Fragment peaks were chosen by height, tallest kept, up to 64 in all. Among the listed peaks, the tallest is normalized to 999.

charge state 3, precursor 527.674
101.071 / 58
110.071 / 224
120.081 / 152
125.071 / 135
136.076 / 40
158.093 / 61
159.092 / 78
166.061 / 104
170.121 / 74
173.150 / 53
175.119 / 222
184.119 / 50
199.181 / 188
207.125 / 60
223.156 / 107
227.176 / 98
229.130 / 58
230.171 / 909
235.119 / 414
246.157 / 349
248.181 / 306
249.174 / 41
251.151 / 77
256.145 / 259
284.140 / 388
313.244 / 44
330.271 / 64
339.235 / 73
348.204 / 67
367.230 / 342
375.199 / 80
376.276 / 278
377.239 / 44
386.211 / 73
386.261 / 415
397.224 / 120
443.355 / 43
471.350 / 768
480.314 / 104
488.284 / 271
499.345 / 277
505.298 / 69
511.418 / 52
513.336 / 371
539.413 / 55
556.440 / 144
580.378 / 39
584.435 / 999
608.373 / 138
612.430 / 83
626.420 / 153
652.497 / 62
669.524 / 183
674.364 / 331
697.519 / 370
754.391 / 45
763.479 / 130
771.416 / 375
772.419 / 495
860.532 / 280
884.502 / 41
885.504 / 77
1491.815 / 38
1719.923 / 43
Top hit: LK[+229.1629]LLLPWLEAR
How sure: 0.99
Chemical formula: C74[13C]4H130N17[15N]O16; Calculated mass: 1580.0017 Da; Matched intensity: 46%; Protein: Clathrin heavy chain 1 (CLTC, Q00610)
Fragment matches:
584.435 → b3
230.171 → tag ion
471.350 → b2
771.416 → y6
697.519 → b4
246.157 → y2
674.364 → y5
488.284 → y4
175.119 → y1
669.524 → a4
556.440 → a3
397.224 → int(LPW)
227.176 → b2-H2O++
375.199 → y3
159.092 → Imm-W
386.211 → y6++
158.093 → y1-NH3
229.130 → y2-NH3
754.391 → y6-NH3
443.355 → a2
884.502 → y7

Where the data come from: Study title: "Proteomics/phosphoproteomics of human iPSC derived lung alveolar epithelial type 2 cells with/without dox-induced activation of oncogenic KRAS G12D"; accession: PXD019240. The analysed material came from Homo sapiens. Sample details: strain: iPSC line with NKX2-1 GFP and SFTPC tdTomato reporters; material: iPSC-derived alveolar epithelial type 2 cells; genotype: doxycycline-inducible KRAS G12D in AAVS1; extract: whole proteome; tmt mix: doxycycline vs vehicle. For digestion, trypsin was used. Mass spectrometer: Q Exactive HF-X. Where isotope peaks gave a fragment's charge, it was converted to its singly charged m/z.